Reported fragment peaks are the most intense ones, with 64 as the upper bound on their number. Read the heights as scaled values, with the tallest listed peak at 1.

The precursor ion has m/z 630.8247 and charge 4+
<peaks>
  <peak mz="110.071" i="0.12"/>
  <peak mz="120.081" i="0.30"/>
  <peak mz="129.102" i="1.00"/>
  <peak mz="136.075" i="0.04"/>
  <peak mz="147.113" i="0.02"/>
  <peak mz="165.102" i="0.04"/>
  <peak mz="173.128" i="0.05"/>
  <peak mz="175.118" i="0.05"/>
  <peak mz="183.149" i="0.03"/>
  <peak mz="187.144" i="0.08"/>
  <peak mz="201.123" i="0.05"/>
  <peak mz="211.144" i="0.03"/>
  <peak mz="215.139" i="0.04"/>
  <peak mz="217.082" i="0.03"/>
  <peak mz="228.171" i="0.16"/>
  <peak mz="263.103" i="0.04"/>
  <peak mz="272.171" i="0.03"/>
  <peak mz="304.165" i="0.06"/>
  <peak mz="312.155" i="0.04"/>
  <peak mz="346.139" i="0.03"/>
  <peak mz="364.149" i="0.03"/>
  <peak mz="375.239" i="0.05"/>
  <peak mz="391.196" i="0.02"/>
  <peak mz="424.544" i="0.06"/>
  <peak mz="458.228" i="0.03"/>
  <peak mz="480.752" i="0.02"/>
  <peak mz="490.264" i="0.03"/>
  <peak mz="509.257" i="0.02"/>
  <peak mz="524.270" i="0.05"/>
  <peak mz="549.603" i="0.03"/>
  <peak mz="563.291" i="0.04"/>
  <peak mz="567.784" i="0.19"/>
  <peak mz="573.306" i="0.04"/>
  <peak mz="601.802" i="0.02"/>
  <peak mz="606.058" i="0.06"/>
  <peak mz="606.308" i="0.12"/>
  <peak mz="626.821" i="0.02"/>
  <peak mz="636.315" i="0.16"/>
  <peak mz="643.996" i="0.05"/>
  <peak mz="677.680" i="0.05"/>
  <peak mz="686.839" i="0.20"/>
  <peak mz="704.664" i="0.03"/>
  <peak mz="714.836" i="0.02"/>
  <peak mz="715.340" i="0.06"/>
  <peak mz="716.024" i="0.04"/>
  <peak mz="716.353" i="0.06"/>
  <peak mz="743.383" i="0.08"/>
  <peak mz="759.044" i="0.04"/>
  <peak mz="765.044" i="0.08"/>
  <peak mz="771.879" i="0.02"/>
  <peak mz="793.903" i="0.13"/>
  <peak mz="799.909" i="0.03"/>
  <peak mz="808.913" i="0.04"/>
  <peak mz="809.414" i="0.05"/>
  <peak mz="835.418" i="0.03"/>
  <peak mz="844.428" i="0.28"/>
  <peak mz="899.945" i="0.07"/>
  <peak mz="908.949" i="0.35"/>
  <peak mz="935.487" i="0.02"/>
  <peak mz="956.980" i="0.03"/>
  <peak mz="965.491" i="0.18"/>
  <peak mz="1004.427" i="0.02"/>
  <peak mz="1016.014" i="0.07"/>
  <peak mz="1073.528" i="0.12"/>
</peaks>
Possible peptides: {"VKFN[Deamidated]TIETTLTHSSGPASYGRPR": "high, 99%"}
Modifications: deamidation on N4; Intensity explained: 69%; Cleavages seen: 17 of 22; Observed mass: 2519.270 Da
Marked peaks: 175.118 = y1 +R | 272.171 = y2 +P | 480.752 = y9 2+ | 524.270 = y10 2+ +S | 567.784 = y11 2+ +S | 636.315 = y12 2+ +H | 424.544 = y12 3+ | 686.839 = y13 2+ +T | 458.228 = y13 3+ | 743.383 = y14 2+ +L | 793.903 = y15 2+ +T | 844.428 = y16 2+ +T | 563.291 = y16 3+ | 908.949 = y17 2+ +E | 606.308 = y17 3+ | 965.491 = y18 2+ +I | 643.996 = y18 3+ | 1016.014 = y19 2+ +T | 677.680 = y19 3+ | 1073.528 = y20 2+ +N[Deamidated] | 716.024 = y20 3+ | 765.044 = y21 3+ +F | 606.058 = y22 4+ +K | 228.171 = b2 +VK | 375.239 = b3 +F | 490.264 = b4 +N[Deamidated] | 809.414 = b15 2+ | 835.418 = y16-H2O 2+ | 899.945 = y17-H2O 2+ | 956.980 = y18-NH3 2+ | 211.144 = b2-NH3 | 573.306 = b5-H2O | 187.144 = TI-CO internal | 215.139 = TI internal | 217.082 = N[Deamidated]T internal | 263.103 = FN[Deamidated] internal | 346.139 = FN[Deamidated]T-H2O internal | 364.149 = FN[Deamidated]T internal | 391.196 = KFN[Deamidated] internal | 110.071 = H immonium | 120.081 = F immonium | 136.075 = Y immonium | 716.353 = y20 3+ M+1

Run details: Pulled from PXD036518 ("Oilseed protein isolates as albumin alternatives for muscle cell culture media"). Enzymatic digestion was performed using trypsin. Note that the data were acquired on Orbitrap Exploris 480 with HCD fragmentation.